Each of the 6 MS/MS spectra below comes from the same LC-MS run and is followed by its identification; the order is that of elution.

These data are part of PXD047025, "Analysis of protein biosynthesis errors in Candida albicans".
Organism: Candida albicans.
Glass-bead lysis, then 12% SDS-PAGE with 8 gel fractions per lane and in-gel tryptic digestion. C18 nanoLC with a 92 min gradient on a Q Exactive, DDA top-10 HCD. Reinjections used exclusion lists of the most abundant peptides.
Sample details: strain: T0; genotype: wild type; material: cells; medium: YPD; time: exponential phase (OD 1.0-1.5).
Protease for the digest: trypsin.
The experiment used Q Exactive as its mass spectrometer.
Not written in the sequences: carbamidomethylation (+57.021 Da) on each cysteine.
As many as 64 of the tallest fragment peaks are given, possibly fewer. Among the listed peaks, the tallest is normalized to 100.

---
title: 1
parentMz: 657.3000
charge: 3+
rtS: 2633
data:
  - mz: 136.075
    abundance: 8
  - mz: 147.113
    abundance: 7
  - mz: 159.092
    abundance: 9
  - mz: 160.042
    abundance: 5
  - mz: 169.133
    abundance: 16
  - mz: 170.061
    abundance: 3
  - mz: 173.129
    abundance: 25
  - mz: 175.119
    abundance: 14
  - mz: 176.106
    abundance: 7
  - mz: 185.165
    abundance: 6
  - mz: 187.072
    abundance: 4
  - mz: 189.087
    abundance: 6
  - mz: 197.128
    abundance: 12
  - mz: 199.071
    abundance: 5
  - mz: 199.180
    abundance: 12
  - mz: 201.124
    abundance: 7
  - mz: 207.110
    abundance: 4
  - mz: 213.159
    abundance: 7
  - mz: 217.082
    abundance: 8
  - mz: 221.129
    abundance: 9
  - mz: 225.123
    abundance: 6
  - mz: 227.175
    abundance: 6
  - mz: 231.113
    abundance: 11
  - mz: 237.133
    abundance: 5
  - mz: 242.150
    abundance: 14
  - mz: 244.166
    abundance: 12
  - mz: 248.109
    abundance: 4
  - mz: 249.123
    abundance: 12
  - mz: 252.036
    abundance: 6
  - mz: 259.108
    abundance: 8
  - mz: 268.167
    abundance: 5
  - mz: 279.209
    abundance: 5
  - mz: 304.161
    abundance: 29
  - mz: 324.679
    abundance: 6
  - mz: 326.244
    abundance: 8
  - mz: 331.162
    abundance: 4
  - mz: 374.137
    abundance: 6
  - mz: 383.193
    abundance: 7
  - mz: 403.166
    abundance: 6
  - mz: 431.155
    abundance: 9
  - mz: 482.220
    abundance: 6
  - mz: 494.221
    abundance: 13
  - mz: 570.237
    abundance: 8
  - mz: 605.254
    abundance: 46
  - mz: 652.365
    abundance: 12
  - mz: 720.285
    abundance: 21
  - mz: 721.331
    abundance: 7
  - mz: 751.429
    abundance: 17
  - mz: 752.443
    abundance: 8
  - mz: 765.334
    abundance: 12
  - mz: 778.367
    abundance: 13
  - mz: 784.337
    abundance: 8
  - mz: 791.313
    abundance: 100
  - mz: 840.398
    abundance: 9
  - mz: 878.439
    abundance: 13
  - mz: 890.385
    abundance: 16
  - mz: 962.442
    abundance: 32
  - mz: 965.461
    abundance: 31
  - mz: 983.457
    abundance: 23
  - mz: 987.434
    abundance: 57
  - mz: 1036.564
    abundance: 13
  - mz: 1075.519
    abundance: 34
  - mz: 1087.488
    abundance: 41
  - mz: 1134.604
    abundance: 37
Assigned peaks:
175.12 y1+ +R
304.16 y2+ +E
605.25 y5+ +GED
720.29 y6+ +D
791.31 y7+ +A
890.39 y8+ +V
987.43 y9+ +P
494.22 y9++
201.12 b2+ +SI
983.46 b9+
765.33 b7-H2O+
173.13 a2+
169.13 VP-CO internal
187.07 AD internal
189.09 ST internal
197.13 VP internal
268.17 PVA internal
383.19 PVAD internal
159.09 Imm-W
Leading candidate: SIGDWHSTVPVADGEDER
Estimated probability: 0.90

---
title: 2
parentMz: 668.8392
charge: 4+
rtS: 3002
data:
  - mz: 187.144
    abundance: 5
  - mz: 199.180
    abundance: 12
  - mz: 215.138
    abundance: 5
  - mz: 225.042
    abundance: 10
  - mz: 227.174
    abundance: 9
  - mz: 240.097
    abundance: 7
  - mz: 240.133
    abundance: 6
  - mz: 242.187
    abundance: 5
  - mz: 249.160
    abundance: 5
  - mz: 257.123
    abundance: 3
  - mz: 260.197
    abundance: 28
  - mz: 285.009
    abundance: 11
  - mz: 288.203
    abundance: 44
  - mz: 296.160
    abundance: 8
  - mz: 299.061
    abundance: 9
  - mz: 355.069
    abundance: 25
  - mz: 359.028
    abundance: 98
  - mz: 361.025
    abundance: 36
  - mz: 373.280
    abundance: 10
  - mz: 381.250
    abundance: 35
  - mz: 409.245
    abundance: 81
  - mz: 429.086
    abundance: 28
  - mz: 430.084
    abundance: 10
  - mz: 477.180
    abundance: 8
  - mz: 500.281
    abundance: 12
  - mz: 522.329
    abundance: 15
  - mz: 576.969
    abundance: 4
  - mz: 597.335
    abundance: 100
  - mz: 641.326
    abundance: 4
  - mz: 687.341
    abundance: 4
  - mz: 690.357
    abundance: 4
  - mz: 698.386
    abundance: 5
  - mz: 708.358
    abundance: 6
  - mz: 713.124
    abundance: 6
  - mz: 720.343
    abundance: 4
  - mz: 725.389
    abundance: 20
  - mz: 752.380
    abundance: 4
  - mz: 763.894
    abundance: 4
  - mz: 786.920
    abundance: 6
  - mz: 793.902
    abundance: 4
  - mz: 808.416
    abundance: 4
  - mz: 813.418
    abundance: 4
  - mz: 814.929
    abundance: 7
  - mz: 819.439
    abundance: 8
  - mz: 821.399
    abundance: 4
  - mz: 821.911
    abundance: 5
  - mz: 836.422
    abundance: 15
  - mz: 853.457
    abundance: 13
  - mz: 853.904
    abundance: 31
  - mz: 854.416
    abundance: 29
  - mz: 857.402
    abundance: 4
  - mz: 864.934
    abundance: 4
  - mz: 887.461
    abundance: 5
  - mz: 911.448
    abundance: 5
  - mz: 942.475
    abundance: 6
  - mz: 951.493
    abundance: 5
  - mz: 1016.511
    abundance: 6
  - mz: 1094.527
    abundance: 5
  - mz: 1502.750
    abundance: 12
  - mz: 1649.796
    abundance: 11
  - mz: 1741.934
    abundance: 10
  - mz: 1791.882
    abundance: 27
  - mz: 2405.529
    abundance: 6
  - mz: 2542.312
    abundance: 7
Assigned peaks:
288.20 y2+ +LR
500.28 y4+ +PD
597.34 y5+ +P
725.39 y6+ +Q
853.46 y7+ +Q
227.17 b2+ +IL
942.48 b8+
1502.75 b12+
1649.80 b13+ +M(ox)
853.90 b14++ +G
708.36 y6-NH3+
836.42 y7-NH3+
199.18 a2+
Leading candidate: ILEKDVDEFRQEM(ox)GIQQPPDLR
Estimated probability: 0.90

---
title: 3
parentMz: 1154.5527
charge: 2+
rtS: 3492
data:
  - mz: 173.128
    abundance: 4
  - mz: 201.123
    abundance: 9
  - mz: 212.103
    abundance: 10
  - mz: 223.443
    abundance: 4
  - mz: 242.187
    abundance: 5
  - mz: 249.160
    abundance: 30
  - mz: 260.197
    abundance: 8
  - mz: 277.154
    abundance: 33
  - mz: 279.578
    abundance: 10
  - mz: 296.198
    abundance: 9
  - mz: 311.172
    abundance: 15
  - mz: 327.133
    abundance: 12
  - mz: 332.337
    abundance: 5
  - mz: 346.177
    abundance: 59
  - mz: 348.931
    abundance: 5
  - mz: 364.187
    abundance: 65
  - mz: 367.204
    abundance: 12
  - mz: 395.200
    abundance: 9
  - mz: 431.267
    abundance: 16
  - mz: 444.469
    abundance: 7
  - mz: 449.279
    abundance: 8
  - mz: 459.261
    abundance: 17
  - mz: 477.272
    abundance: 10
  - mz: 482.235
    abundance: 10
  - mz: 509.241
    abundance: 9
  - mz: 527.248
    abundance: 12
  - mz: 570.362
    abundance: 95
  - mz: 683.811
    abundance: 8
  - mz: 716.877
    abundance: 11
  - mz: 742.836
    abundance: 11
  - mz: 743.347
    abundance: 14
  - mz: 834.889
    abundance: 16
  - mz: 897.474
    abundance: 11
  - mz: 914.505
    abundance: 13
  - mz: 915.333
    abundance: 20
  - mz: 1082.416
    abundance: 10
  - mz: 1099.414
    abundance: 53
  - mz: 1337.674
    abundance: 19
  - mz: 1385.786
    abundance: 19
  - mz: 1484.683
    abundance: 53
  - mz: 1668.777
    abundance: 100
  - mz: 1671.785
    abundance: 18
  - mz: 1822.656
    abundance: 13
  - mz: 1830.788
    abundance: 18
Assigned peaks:
260.20 y2+ +IK
570.36 y5+ +PNV
914.51 y8+ +QTD
1484.68 y13+
1668.78 y15+ +PS
834.89 y15++
277.15 b2+ +YI
364.19 b3+ +S
477.27 b4+ +L
242.19 y2-H2O+
897.47 y8-NH3+
346.18 b3-H2O+
459.26 b4-H2O+
249.16 a2+
449.28 a4+
173.13 IS-CO internal
201.12 IS internal
212.10 PN internal
311.17 PNV internal
327.13 PND internal
Leading candidate: YISLYPSPNDEDQTDPNVIK
Estimated probability: 0.90

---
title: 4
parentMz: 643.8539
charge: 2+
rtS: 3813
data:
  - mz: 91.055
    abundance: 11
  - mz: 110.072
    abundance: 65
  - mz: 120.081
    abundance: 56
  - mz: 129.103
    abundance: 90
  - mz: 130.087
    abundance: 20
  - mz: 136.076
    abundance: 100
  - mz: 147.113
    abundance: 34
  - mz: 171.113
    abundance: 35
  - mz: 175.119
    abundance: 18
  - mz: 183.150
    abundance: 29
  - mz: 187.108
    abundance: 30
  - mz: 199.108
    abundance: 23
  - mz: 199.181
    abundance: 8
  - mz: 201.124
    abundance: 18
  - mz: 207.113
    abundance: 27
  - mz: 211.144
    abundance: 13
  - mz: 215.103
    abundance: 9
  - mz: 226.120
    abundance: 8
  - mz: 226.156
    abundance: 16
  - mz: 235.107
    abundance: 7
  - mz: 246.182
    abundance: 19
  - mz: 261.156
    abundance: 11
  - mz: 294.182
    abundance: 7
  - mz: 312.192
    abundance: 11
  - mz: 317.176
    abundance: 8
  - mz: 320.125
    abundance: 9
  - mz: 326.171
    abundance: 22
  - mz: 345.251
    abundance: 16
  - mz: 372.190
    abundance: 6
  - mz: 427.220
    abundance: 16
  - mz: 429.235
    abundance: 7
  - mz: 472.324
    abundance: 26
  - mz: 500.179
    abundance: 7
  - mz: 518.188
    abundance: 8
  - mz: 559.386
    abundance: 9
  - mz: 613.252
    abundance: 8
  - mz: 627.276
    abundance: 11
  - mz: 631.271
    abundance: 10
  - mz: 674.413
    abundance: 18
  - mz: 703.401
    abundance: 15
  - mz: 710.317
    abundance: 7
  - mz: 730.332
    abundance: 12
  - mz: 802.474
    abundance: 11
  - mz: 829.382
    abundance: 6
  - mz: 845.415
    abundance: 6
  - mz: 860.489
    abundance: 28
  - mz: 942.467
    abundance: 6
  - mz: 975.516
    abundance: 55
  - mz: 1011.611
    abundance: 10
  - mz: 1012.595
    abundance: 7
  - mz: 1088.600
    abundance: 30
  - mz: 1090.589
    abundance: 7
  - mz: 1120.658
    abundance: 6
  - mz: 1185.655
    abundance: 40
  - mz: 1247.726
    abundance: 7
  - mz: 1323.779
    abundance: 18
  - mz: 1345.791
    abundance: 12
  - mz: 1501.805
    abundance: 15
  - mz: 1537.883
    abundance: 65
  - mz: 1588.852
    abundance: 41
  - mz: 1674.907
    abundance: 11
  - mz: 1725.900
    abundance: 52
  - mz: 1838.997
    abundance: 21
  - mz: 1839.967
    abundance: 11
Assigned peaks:
147.11 y1+ +K
246.18 y2+ +V
345.25 y3+ +V
559.39 y5+ +TI
674.41 y6+ +D
860.49 y7+ +W
975.52 y8+ +D
1088.60 y9+ +L
1185.66 y10+ +P
199.11 b2+ +TP
312.19 b3+ +L
427.22 b4+ +D
829.38 b7+ +WDT
942.47 b8+ +I
129.10 y1-H2O+
130.09 y1-NH3+
294.18 b3-H2O+
710.32 b6-H2O+
171.11 a2+
326.17 PLD internal
429.24 DTIV internal
518.19 DWDT internal
627.28 PLDWD internal
Leading candidate: TPLDWDTIVVK
Estimated probability: 0.99

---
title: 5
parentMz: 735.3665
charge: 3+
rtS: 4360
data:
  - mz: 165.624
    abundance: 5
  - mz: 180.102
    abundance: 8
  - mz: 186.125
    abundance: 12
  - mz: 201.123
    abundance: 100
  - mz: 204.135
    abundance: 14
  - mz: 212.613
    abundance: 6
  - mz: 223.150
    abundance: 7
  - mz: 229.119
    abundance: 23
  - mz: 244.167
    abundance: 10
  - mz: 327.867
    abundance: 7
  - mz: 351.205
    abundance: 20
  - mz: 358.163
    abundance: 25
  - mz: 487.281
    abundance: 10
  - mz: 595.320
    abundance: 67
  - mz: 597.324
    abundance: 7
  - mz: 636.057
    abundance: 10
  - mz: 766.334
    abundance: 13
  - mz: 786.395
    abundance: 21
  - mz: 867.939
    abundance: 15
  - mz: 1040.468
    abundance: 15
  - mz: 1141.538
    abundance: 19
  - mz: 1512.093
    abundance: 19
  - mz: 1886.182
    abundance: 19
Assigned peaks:
204.14 y2+ +GK
351.21 y3+ +F
595.32 y5+ +PF
229.12 b2+ +DI
358.16 b3+ +E
186.13 y2-H2O+
201.12 a2+
487.28 HHLV internal
Leading candidate: DIEIYSLCEHHLVPFFGK
Estimated probability: 0.90

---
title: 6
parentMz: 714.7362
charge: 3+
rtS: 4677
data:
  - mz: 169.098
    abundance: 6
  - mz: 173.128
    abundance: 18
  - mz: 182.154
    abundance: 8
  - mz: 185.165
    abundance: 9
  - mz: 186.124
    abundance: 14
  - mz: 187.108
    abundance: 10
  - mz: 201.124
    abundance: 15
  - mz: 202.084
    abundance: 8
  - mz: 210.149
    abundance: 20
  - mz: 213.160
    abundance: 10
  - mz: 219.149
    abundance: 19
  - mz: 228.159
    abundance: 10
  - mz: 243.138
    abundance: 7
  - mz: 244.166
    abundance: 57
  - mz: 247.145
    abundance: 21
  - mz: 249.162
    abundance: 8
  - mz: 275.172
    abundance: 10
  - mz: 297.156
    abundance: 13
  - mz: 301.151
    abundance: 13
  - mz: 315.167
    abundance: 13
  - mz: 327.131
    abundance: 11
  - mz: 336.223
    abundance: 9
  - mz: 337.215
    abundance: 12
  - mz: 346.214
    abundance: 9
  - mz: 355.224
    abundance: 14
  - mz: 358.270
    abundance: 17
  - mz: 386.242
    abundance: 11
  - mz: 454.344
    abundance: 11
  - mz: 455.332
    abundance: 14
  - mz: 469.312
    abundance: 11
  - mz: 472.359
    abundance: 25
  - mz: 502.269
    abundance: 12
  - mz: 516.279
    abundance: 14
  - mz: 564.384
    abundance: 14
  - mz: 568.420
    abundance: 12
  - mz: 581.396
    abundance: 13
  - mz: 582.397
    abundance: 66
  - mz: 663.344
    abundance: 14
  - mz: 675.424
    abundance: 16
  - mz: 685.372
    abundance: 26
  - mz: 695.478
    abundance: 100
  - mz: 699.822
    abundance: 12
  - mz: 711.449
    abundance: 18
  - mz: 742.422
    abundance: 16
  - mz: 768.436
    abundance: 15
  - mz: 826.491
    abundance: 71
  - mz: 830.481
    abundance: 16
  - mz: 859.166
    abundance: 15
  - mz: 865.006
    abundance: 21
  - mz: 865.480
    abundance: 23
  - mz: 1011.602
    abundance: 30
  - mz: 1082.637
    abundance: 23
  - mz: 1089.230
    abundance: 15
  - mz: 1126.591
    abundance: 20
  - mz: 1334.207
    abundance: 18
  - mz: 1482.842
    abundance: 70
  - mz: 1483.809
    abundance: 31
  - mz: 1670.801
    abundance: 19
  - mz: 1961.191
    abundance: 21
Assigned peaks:
244.17 y2+ +PK
826.49 y7+
1011.60 y9+ +GK
1082.64 y10+ +A
685.37 y13++ +GTE
1482.84 y14+ +I
201.12 b2+ +LS
315.17 b3+ +N
830.48 b8+
297.16 b3-H2O+
173.13 a2+
301.15 SNV internal
346.21 VFV internal
Leading candidate: LSNVFVIGTEAGKPWVSLPK
Estimated probability: 0.90